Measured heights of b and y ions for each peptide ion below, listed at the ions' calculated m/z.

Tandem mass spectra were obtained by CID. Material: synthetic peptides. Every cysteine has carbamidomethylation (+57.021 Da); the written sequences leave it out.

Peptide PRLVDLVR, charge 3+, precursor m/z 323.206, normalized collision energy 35
- 291.174,100 b_5++
- 274.187,59 y_2
- 502.298,55 y_4
- 387.271,52 y_3
- 233.660,22 b_4++
- 367.245,22 b_3
- 581.341,21 b_5
- 466.314,18 b_4
- 175.119,14 y_1
- 251.653,13 y_4++
- 254.161,13 b_2
- 435.780,13 y_7++
- 194.139,11 y_3++
- 184.126,8 b_3++
- 347.716,7 b_6++
- 301.187,6 y_5++
- 357.729,2 y_6++
- 397.250,2 b_7++
- 137.597,1 y_2++
- 601.367,1 y_5

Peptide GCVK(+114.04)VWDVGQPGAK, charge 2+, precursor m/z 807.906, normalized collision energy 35
- 957.479,100 y_9
- 372.224,58 y_4
- 658.334,55 b_5
- 1056.547,55 y_10
- 1243.589,54 b_10
- 557.304,46 y_6
- 771.400,40 y_8
- 656.373,39 y_7
- 1058.509,33 b_8
- 844.413,24 b_6
- 959.440,24 b_7
- 649.846,22 y_11++
- 699.380,22 y_12++
- 559.266,21 b_4
- 1298.685,11 y_11
- 1115.530,9 b_9
- 779.396,8 y_13++
- 528.777,7 y_10++
- 558.269,6 b_9++
- 500.283,5 y_5
- 317.128,4 b_3
- 1468.700,4 b_13
- 734.854,3 b_13++
- 529.758,2 b_8++
- 1397.754,2 y_12
- 275.171,1 y_3
- 622.298,1 b_10++
- 1340.642,1 b_11

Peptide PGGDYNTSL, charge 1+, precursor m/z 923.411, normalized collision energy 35
- 604.236,100 b_6
- 490.193,97 b_5
- 327.130,88 b_4
- 705.284,61 b_7
- 792.316,53 b_8
- 597.288,20 y_5
- 826.358,12 y_8
- 434.225,5 y_4
- 712.315,5 y_6
- 769.336,5 y_7
- 320.182,3 y_3

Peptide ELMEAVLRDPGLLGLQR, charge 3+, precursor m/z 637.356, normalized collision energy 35
- 619.372,100 y_11++
- 473.283,85 y_4
- 586.367,50 y_5
- 719.392,47 b_13++
- 562.830,44 y_10++
- 834.467,41 y_15++
- 704.425,39 y_13++
- 768.946,39 y_14++
- 427.266,36 y_8++
- 668.907,36 y_12++
- 662.850,32 b_12++
- 968.552,16 y_9
- 853.525,15 y_8
- 471.758,13 b_8++
- 484.780,12 y_9++
- 416.262,11 y_3
- 747.903,9 b_14++
- 1057.535,9 b_9
- 574.254,8 b_5
- 756.473,8 y_7
- 293.687,7 y_5++
- 529.271,7 b_9++
- 606.308,7 b_11++
- 673.323,7 b_6
- 699.451,7 y_6
- 786.407,7 b_7
- 891.009,6 y_16++
- 868.474,5 b_16++
- 243.134,4 b_2
- 303.178,4 y_2
- 503.217,4 b_4
- 804.445,4 b_15++
- 374.174,3 b_3
- 942.508,3 b_8
- 350.229,2 y_6++
- 577.797,2 b_10++
- 378.740,1 y_7++
- 1211.609,1 b_11
- 1324.693,1 b_12

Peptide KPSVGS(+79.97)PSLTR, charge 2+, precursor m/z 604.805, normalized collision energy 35
- 573.336,100 y_5
- 226.155,59 b_2
- 983.456,59 y_9
- 540.758,58 y_10++
- 492.232,34 y_9++
- 476.283,23 y_4
- 797.355,21 y_7
- 412.255,19 b_4
- 389.251,17 y_3
- 896.424,15 y_8
- 448.716,12 y_8++
- 1034.492,10 b_10
- 1080.509,9 y_10
- 517.750,8 b_10++
- 469.277,7 b_5
- 740.334,7 y_6
- 276.167,6 y_2
- 410.684,6 b_8++
- 733.328,6 b_7
- 933.444,6 b_9
- 175.119,5 y_1
- 313.187,4 b_3
- 399.181,4 y_7++
- 367.168,3 b_7++
- 820.360,3 b_8
- 287.171,2 y_5++
- 636.275,2 b_6
- 235.142,1 b_5++
- 467.226,1 b_9++

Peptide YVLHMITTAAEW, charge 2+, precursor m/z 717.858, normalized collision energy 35
- 1230.619,100 b_11
- 615.813,96 b_11++
- 1101.576,81 b_10
- 757.407,53 b_6
- 1030.539,52 b_9
- 678.309,33 y_6
- 858.454,31 b_7
- 959.502,29 b_8
- 551.292,22 b_10++
- 577.262,20 y_5
- 476.214,18 y_4
- 405.177,17 y_3
- 334.140,16 y_2
- 644.323,16 b_5
- 515.773,13 b_9++
- 586.792,11 y_10++
- 513.282,8 b_4
- 530.250,8 y_9++
- 636.326,7 y_11++
- 205.097,5 y_1
- 1059.493,5 y_9
- 1172.577,5 y_10
- 376.223,3 b_3
- 429.731,3 b_7++
- 480.255,3 b_8++
- 791.393,3 y_7
- 263.139,2 b_2
- 922.434,2 y_8

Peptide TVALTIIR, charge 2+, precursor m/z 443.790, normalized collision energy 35
- 686.456,100 y_6
- 201.123,31 b_2
- 502.335,19 y_4
- 615.419,11 y_5
- 272.160,9 b_3
- 385.245,8 b_4
- 401.287,7 y_3
- 288.203,4 y_2
- 175.119,3 y_1
- 486.292,3 b_5
- 599.376,1 b_6
- 712.460,1 b_7